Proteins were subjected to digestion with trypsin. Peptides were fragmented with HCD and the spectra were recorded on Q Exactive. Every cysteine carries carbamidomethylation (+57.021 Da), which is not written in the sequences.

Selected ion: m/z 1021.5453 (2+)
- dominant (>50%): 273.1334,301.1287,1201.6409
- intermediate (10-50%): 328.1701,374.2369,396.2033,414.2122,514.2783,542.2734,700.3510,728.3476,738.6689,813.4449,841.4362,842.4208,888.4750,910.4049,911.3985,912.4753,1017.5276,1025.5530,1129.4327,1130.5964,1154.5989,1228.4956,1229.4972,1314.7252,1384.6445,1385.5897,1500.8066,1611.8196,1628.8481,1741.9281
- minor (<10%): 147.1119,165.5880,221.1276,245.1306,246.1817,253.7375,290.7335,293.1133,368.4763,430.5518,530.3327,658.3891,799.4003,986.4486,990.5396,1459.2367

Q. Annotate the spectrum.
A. 147.1119 (y1); 246.1817 (y2); 374.2369 (y3); 530.3327 (y5); 658.3891 (y6); 888.4750 (y8); 1017.5276 (y9); 1130.5964 (y10); 1201.6409 (y11); 1314.7252 (y12); 1500.8066 (y13); 1628.8481 (y14); 1741.9281 (y15); 301.1287 (b2); 414.2122 (b3); 542.2734 (b4); 728.3476 (b5); 841.4362 (b6); 912.4753 (b7); 1025.5530 (b8); 1154.5989 (b9); 1611.8196 (y14-NH3); 396.2033 (b3-H2O); 273.1334 (a2); 514.2783 (a4); 700.3510 (a5); 813.4449 (a6)

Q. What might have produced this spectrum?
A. HYIQWIAIETEQGVQVK (prob. 90%)

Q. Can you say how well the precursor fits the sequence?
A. The theoretical value, m/z 1021.5389, yields a relative error of +6.3 ppm.

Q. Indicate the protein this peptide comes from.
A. Putative superoxide reductase (HMP0721_1220, E6MGT7, Pseudoramibacter alactolyticus), residues 72 to 88.

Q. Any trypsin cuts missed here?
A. No missed cleavages.

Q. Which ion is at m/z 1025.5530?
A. m/z: 1025.5530 | Ion: b8 | Description: the first 8 residues (HYIQWIAI), charge 1+